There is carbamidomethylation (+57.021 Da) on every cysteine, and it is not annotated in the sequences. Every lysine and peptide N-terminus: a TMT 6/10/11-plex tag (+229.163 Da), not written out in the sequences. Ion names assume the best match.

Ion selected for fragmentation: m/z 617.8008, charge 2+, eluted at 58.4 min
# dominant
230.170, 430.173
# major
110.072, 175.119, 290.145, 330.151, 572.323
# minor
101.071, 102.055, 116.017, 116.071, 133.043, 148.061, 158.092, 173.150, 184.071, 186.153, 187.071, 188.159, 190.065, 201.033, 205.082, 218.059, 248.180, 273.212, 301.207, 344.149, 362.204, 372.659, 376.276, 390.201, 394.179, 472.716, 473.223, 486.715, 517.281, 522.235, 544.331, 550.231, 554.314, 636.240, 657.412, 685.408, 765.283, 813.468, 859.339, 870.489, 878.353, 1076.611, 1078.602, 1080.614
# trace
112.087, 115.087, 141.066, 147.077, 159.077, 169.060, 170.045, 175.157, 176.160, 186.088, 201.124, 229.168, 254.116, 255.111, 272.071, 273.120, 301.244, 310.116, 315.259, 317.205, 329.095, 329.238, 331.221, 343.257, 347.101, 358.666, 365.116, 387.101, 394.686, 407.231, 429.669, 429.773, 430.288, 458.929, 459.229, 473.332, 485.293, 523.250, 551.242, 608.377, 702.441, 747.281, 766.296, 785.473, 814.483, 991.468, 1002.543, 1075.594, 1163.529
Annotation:
* 101.071 = imm. Q
* 102.055 = imm. E
* 133.043 = imm. C(cam)
* 148.061 = y1
* 187.071 = y2-H2O
* 205.082 = y2
* 230.170 = cleaved tag
* 273.212 = a1
* 301.207 = b1
* 347.101 = y3-H2O
* 365.116 = y3
* 485.293 = b3
* 544.331 = a4
* 554.314 = b4-H2O
* 572.323 = b4
* 657.412 = a5
* 685.408 = b5
* 785.473 = a6
* 813.468 = b6
* 870.489 = b7
Peptide call: APSSLQGCGE 90%
PTMs: only the fixed ones | Intensity explained: 29% | Bond coverage: 8 of 9 | Species: Equus caballus | Order taken from the database: P2-S3

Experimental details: Source organism: Equus caballus. Experimental condition: material: saliva; mixed conditions: acute abdominal disease and healthy horses with pooled internal standard. enzyme=trypsin. Acquired on Q Exactive Plus.